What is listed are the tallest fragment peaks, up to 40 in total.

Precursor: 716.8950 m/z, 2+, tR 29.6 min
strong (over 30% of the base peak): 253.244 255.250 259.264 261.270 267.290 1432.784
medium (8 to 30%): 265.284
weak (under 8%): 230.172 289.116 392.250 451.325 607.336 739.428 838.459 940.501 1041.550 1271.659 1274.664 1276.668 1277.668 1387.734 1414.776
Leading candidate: (tmtpro)-STGGSGSGSK(tmtpro) (very likely, 90%)
PTMs: a TMTpro tag on the N-terminus and a TMTpro tag on K10; Mass error: -4.2 ppm; Matched intensity: 34%; Precursor neutral mass: 1431.775 Da
Fragment matches: 392.250 (b1) | 451.325 (y1) | 607.336 (b4) | 739.428 (y5) | 940.501 (y8) | 1041.550 (y9) | 1432.784 (precursor)

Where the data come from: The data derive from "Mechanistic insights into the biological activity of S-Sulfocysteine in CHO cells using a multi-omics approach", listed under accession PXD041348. The sample under study is from Cricetulus griseus. Conditions of this sample: run type: fraction series; strain: CHO-K1 GS; material: cells; extract: tryptic peptides, high pH reversed-phase fraction; fraction: fraction 3. The digesting enzyme was trypsin. The instrument in this experiment was timsTOF Pro.